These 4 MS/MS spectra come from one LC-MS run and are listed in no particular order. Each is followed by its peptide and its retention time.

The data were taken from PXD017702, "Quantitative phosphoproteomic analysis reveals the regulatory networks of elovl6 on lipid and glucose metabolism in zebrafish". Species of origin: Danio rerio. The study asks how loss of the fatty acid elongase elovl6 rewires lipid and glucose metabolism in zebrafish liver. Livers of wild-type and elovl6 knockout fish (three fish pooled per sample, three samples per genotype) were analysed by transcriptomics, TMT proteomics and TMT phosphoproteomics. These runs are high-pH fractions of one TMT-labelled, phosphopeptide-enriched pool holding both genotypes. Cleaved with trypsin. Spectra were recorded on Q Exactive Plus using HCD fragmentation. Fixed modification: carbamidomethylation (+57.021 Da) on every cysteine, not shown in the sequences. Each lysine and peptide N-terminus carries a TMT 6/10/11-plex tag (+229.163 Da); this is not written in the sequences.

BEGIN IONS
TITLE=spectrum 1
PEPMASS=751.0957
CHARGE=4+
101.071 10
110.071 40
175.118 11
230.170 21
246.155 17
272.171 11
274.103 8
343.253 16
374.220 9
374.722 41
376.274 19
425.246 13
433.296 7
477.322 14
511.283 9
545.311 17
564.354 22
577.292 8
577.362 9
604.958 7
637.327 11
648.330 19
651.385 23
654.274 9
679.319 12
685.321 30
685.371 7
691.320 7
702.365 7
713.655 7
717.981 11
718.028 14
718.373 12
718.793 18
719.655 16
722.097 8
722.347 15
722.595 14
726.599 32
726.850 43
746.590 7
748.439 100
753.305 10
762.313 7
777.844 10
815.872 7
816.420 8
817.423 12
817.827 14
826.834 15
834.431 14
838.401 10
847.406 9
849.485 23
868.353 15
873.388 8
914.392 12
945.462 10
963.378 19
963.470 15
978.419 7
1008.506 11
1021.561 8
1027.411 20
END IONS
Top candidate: SLDSGQHS[Phospho]GEESETGDQVTPSSTK
Posterior probability: 90%
Alternatives: -
Peak assignments: 376.27 = y1; 477.32 = y2; 564.35 = y3; 651.39 = y4; 748.44 = y5; 374.72 = y5^2; 849.49 = y6; 425.25 = y6^2; 545.31 = b3; 817.42 = b6; 654.27 = b10^2; 718.79 = b11^2; 762.31 = b12^2; 826.83 = b13^2; 963.38 = b16^2; 1027.41 = b17^2; 753.31 = b12-18^2; 777.84 = b13-98^2; 817.83 = b13-18^2; 868.35 = b14-18^2; 914.39 = b16-98^2; 978.42 = b17-98^2; 726.60 = p-98^4; 746.59 = p-18^4; 274.10 = int TGD; 101.07 = immonium Q; 110.07 = immonium H; 230.17 = cleaved tag; 726.85 = p-98^4 M+1
Retention time: 24.1 min

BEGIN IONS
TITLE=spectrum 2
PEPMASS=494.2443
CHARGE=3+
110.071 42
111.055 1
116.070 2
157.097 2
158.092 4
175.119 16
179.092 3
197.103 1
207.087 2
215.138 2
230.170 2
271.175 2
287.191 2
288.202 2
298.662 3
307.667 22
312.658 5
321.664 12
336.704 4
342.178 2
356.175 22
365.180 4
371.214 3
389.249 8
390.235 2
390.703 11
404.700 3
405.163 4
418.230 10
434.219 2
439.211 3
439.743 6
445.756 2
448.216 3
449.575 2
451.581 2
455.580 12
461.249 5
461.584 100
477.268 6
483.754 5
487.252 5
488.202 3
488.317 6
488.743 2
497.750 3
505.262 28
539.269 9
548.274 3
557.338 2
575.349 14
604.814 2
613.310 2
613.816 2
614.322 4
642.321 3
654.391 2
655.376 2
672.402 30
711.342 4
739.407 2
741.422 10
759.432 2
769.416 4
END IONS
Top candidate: GMSHS[Phospho]PSVTLR
Posterior probability: 99%
Alternatives: -
Peak assignments: 175.12 = y1; 288.20 = y2; 389.25 = y3; 488.32 = y4; 575.35 = y5; 672.40 = y6; 336.70 = y6^2; 287.19 = b1; 418.23 = b2; 505.26 = b3; 642.32 = b4; 321.66 = b4^2; 405.16 = b5^2; 158.09 = y1-17; 271.18 = y2-17; 557.34 = y5-18; 654.39 = y6-18; 655.38 = y6-17; 741.42 = y7-98; 371.21 = y7-98^2; 439.74 = y8-98^2; 487.25 = b3-18; 312.66 = b4-18^2; 711.34 = b5-98; 356.18 = b5-98^2; 404.70 = b6-98^2; 448.22 = b7-98^2; 488.20 = b7-18^2; 497.75 = b8-98^2; 548.27 = b9-98^2; 604.81 = b10-98^2; 390.24 = a2; 477.27 = a3; 614.32 = a4; 461.58 = p-98^3; 215.14 = int TL; 110.07 = immonium H; 230.17 = cleaved tag
Retention time: 22.3 min

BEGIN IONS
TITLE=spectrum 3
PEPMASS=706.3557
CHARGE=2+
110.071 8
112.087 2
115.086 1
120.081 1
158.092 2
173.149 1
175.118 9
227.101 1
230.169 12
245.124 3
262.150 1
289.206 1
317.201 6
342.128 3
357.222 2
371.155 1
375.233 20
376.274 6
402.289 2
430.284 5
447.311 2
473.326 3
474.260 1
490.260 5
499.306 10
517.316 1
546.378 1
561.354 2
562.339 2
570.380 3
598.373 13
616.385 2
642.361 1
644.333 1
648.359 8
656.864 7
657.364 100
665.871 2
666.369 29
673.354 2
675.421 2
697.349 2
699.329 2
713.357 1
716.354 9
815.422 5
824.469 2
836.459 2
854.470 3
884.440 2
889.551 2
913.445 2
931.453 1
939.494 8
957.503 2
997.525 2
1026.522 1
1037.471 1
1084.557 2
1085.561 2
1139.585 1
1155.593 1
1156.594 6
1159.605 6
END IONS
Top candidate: SLS[Phospho]VPEDLSR
Posterior probability: 99%
Alternatives: -
Peak assignments: 175.12 = y1; 262.15 = y2; 375.23 = y3; 490.26 = y4; 716.35 = y6; 815.42 = y7; 317.20 = b1; 430.28 = b2; 1037.47 = b7; 158.09 = y1-17; 245.12 = y2-17; 357.22 = y3-18; 699.33 = y6-17; 884.44 = y8-98; 997.53 = y9-98; 499.31 = b3-98; 598.37 = b4-98; 824.47 = b6-98; 939.49 = b7-98; 289.21 = a1; 402.29 = a2; 657.36 = p-98^2; 697.35 = p-18^2; 227.10 = int PE; 342.13 = int PED; 112.09 = immonium R-17; 230.17 = cleaved tag
Retention time: 36.0 min

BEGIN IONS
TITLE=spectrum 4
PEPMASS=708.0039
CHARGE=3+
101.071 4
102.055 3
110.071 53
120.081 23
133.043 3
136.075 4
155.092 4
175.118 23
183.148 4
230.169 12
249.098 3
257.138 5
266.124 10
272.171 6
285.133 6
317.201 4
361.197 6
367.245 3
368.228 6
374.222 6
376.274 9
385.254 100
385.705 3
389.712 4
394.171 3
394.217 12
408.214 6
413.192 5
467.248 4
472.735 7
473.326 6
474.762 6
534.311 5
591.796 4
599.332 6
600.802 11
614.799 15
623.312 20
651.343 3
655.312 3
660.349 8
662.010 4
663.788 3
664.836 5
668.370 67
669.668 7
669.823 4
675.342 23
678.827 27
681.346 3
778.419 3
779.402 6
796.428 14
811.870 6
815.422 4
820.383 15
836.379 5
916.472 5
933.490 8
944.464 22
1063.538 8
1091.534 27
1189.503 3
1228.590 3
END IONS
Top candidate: SGPQS[Phospho]FEFHQPADPIR
Posterior probability: 99%
Alternatives: -
Peak assignments: 175.12 = y1; 385.25 = y3; 668.37 = y6; 796.43 = y7; 933.49 = y8; 467.25 = y8^2; 317.20 = b1; 374.22 = b2; 599.33 = b4; 1189.50 = b8; 663.79 = b9^2; 367.25 = y3-18; 368.23 = y3-17; 651.34 = y6-17; 778.42 = y7-18; 779.40 = y7-17; 389.71 = y7-18^2; 815.42 = b6-98; 944.46 = b7-98; 1091.53 = b8-98; 1228.59 = b9-98; 614.80 = b9-98^2; 820.38 = b13-98^2; 675.34 = p-98^3; 257.14 = int FH-28; 266.12 = int HQ; 285.13 = int FH; 413.19 = int FHQ; 101.07 = immonium Q; 102.06 = immonium E; 110.07 = immonium H; 120.08 = immonium F; 230.17 = cleaved tag
Retention time: 35.4 min